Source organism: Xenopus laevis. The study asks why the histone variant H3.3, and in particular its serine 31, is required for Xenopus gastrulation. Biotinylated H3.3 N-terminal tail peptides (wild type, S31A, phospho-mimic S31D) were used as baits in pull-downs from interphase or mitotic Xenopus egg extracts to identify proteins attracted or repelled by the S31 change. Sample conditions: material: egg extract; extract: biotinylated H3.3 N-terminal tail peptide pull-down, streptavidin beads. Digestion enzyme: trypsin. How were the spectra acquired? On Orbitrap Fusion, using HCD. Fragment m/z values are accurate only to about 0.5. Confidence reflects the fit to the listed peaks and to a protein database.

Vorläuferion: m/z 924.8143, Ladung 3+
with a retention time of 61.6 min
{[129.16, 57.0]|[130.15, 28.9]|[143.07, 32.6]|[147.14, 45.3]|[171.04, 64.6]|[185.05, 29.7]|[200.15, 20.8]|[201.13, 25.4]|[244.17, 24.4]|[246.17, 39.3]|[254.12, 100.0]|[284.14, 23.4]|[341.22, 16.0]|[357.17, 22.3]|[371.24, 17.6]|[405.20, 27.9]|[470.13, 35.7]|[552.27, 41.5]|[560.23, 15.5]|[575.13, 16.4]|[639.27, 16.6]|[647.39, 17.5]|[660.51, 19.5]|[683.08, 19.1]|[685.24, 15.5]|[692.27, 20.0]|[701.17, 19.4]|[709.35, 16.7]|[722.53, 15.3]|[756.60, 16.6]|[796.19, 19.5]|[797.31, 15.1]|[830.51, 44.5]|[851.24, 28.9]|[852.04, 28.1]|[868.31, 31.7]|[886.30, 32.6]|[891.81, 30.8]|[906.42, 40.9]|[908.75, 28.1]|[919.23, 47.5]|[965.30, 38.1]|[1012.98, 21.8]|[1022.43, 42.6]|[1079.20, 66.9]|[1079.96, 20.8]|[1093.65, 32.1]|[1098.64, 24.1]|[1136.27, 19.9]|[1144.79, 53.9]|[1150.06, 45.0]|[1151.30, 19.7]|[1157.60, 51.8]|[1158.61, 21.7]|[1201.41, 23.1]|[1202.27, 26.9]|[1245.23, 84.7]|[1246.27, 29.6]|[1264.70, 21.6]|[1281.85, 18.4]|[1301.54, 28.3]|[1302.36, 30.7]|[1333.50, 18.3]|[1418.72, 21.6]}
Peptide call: VALSNMNLIDRKPYPDDENLVEVK
Assignment confidence: firm
Other contenders: -
PTMs: none
Elemental formula: C121H198N32O40S
Precursor mass error: +1.7 ppm
Matched intensity: 47%
Cleavages seen: 15 of 23
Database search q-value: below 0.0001
Protein's organism: Xenopus laevis
Neutral mass: 2771.421 Da
Identified fragments:
147.14 y1
246.17 y2
830.51 y7
1157.60 y10
709.35 y12 2+
965.30 y16 2+
1022.43 y17 2+
1079.20 y18 2+
1144.79 y19 2+
1245.23 y21 2+
1301.54 y22 2+
868.31 y22 3+
891.81 y23 3+
171.04 b2
284.14 b3
371.24 b4
1093.65 b19 2+
1150.06 b20 2+
129.16 y1-H2O
143.07 a2
919.23 prec-H2O 3+
1158.61 y10 isotope